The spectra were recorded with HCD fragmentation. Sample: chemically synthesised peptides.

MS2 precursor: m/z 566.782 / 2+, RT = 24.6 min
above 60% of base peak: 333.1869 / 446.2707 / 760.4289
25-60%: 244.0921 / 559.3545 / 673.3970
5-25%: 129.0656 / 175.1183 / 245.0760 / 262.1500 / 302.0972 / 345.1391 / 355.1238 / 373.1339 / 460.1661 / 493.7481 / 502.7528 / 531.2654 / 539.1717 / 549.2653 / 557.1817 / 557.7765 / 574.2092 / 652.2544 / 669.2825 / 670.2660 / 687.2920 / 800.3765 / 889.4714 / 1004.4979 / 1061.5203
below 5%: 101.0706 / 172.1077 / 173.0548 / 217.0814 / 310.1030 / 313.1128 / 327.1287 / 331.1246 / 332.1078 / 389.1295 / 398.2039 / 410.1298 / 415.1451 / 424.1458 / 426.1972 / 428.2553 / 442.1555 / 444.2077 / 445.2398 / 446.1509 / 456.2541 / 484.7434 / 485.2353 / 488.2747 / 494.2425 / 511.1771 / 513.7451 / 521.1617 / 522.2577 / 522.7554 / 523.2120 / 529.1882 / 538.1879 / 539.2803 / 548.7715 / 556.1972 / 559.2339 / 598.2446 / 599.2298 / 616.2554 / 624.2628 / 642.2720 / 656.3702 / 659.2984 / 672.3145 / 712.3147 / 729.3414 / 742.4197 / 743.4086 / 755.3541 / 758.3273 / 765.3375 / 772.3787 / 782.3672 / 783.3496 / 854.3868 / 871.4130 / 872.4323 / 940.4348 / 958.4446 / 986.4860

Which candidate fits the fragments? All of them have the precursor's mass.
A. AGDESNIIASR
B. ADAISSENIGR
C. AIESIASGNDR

A fits best.

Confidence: 0.99
Interpreted peaks:
* 446.2707 = y4
* 760.4289 = y7
* 333.1869 = y3
* 673.3970 = y6
* 559.3545 = y5
* 244.0921 = b3
* 557.7765 = precursor-H2O²⁺
* 687.2920 = b7
* 262.1500 = y2
* 889.4714 = y8
* 373.1339 = b4
* 670.2660 = b7-NH3
* 245.0760 = internal DE
* 1004.4979 = y9
* 345.1391 = a4
* 800.3765 = b8
* 557.1817 = b6-NH3
* 129.0656 = b2
* 502.7528 = y9²⁺
* 574.2092 = b6
* 460.1661 = b5
* 531.2654 = y10²⁺
* 355.1238 = b4-H2O
* 493.7481 = y9-H2O²⁺
* 1061.5203 = y10
* 175.1183 = y1
* 669.2825 = b7-H2O
* 302.0972 = internal GDE
* 659.2984 = a7
* 442.1555 = b5-H2O
* 556.1972 = b6-H2O
* 217.0814 = internal ES
* 783.3496 = b8-NH3
* 332.1078 = internal DES
* 782.3672 = b8-H2O
* 522.7554 = y10-NH3²⁺
* 522.2577 = y10-H2O²⁺
* 494.2425 = y9-NH3²⁺
* 445.2398 = y8²⁺
* 871.4130 = b9
* 742.4197 = y7-H2O
* 173.0548 = internal GD
* 313.1128 = internal ESN-H2O
* 444.2077 = internal ESNI
* 772.3787 = a8
* 389.1295 = internal GDES
* 854.3868 = b9-NH3
* 986.4860 = y9-H2O
* 331.1246 = internal ESN
* 743.4086 = y7-NH3
* 958.4446 = b10
* 446.1509 = internal DESN
* 656.3702 = y6-NH3
* 940.4348 = b10-H2O
* 101.0706 = a2